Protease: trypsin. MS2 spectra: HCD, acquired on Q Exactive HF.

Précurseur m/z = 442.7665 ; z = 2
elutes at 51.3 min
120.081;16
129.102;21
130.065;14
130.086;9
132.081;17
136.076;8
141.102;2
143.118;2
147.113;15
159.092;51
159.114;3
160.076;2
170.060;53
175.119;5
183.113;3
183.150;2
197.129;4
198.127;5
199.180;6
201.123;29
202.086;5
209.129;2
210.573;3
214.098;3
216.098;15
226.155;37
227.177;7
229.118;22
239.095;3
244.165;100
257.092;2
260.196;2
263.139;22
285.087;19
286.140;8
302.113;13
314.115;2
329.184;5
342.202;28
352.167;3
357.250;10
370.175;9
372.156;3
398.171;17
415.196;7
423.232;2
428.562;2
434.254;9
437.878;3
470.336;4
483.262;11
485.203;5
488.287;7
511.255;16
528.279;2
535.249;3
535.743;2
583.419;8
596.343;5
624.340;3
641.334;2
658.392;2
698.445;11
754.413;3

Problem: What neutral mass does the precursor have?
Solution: 883.518 Da; that is (m/z − 1.00728) times 2.

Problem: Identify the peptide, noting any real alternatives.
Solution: WDLLIPK
Estimated confidence: 0.99

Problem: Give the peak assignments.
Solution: y1-H2O at 129.102 | y1-NH3 at 130.086 | y1 at 147.113 | Imm-W at 159.092 | y2-H2O at 226.155 | y2 at 244.165 | b2 at 302.113 | DLL internal at 342.202 | y3 at 357.250 | b3 at 415.196 | p-NH3^2 at 434.254 | y4 at 470.336 | b4 at 528.279 | y5 at 583.419 | y6 at 698.445

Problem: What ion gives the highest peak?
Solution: The peak at m/z 244.165 is assigned to y2, which represents the last 2 residues (PK), charge 1+.

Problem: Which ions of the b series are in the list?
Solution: b2, b3 and b4.

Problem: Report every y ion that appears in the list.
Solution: y1, y2, y3, y4, y5 and y6.

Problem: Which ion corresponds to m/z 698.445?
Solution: Peak at m/z 698.445, assigned y6: the last 6 residues (DLLIPK), charge 1+.